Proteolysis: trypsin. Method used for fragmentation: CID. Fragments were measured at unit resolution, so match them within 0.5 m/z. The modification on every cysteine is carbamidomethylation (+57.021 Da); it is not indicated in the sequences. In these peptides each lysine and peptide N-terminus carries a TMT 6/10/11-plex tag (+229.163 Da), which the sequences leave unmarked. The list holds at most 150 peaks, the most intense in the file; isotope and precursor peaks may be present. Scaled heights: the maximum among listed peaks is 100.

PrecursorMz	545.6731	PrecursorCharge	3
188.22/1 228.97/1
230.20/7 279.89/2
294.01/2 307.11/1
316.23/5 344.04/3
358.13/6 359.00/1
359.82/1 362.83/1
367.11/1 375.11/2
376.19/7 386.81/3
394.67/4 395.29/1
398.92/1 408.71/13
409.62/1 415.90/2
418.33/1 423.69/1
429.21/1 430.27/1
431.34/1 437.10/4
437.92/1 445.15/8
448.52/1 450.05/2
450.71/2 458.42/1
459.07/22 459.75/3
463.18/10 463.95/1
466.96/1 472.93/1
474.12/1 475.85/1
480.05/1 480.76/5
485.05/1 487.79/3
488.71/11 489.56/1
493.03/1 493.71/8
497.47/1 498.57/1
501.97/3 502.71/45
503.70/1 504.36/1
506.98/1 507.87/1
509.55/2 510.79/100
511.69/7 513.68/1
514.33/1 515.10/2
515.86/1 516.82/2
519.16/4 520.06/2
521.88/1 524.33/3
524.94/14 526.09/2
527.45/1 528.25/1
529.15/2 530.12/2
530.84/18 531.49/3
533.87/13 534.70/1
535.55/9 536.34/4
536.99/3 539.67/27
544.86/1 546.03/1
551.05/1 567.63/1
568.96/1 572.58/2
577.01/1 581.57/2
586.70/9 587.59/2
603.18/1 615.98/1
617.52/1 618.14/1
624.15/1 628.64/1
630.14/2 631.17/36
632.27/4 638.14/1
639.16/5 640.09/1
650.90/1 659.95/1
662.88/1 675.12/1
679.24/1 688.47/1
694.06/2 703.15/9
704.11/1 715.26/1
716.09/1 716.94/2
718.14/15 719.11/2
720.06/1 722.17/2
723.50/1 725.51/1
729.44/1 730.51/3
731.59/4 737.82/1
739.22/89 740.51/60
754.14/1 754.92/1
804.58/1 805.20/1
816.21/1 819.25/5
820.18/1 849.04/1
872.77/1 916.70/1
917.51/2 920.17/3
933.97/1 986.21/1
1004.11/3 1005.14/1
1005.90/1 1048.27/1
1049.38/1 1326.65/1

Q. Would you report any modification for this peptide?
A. No, none to report.

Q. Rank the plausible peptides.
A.
#1 KQTTSPASK: very strong, 99%

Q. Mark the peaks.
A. b1²⁺ (294.01), y4²⁺ (316.23), y1 (376.19), b3²⁺ (408.71), y2-H2O (445.15), b4-H2O²⁺ (450.05), b4²⁺ (459.07), y2 (463.18), b5-H2O²⁺ (493.71), b5²⁺ (502.71), y8²⁺ (524.94), y3 (533.87), y3 isotope (534.70), precursor-H2O³⁺ (539.67), b7²⁺ (586.70), b8²⁺ (630.14), y4 (631.17), y4 isotope (632.27), y5 (718.14), y5 isotope (719.11), y6 (819.25), y6 isotope (820.18), y7 (920.17)

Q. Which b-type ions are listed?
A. b1, b3, b4, b5, b7 and b8.

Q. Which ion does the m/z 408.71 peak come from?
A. m/z 408.71, ion b3²⁺, the first 3 residues (KQT), charge 2+.

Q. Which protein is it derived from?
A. Nucleolar transcription factor 1 (Ubtf, P25976), residues 385 to 393.

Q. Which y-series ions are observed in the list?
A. y1, y2, y3, y4, y5, y6, y7 and y8.